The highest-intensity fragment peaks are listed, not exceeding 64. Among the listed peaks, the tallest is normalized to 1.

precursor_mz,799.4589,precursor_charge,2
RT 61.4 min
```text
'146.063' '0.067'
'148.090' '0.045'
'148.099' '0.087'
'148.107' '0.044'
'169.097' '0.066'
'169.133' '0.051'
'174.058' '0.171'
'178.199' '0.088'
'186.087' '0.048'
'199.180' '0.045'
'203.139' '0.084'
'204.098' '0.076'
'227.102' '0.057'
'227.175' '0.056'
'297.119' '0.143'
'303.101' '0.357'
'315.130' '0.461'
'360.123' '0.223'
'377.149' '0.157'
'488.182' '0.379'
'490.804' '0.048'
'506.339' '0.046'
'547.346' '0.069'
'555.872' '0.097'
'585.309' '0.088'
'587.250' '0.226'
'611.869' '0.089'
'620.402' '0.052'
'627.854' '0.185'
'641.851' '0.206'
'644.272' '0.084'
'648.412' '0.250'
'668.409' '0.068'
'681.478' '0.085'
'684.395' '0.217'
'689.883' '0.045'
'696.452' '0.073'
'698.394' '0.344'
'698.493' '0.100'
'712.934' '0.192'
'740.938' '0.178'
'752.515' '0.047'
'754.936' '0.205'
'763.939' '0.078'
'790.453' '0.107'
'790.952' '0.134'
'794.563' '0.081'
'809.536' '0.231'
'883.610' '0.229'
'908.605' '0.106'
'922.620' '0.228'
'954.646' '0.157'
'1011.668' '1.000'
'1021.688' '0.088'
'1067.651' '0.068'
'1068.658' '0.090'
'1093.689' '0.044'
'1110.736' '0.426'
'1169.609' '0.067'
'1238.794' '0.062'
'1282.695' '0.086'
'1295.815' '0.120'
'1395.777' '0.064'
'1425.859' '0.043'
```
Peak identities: {"a1+": 146.063, "b1+": 174.058, "internal GQ": 186.087, "internal IL-CO": 199.180, "y2+": 203.139, "internal IL": 227.175, "internal EGQ-H2O": 297.119, "b2+": 303.101, "internal EGQ": 315.130, "b3+": 360.123, "b4+": 488.182, "y10++": 506.339, "y11++": 555.872, "b11++": 585.309, "b5+": 587.250, "b12++": 641.851, "b6+": 644.272, "y13++": 648.412, "b13-NH3++": 689.883, "b13++": 698.394, "y6+": 698.493, "y14++": 712.934, "b14++": 754.936, "p-H2O++": 790.453, "p-NH3++": 790.952, "y8+": 883.610, "y9+": 954.646, "y10+": 1011.668, "y11+": 1110.736, "b11+": 1169.609, "y12+": 1238.794, "b12+": 1282.695, "y13+": 1295.815, "b13+": 1395.777}
First choice: [Acetyl]-MEGQVGAGKRILILA
ID confidence: high, 99%
Chemical formula: C70H124N20O20S
Theoretical neutral mass: 1596.9021 Da
Precursor mass error: +0.7 ppm
Explained intensity: 69%
Bonds covered: 12 of 14
Source protein: DJ-1/PfpI domain-containing protein (LOC112288629, A9RPR5)
Precursor neutral mass: 1596.903 Da
Residues whose order the peaks leave open: G8-K9, R10-I11

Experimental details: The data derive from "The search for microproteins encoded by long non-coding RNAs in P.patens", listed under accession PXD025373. The sample under study is from Physcomitrium patens. Sample details: material: gametophore; extract: endogenous peptides. Sample preparation did not include digestion with a protease. Run on Q Exactive HF, fragmented with HCD.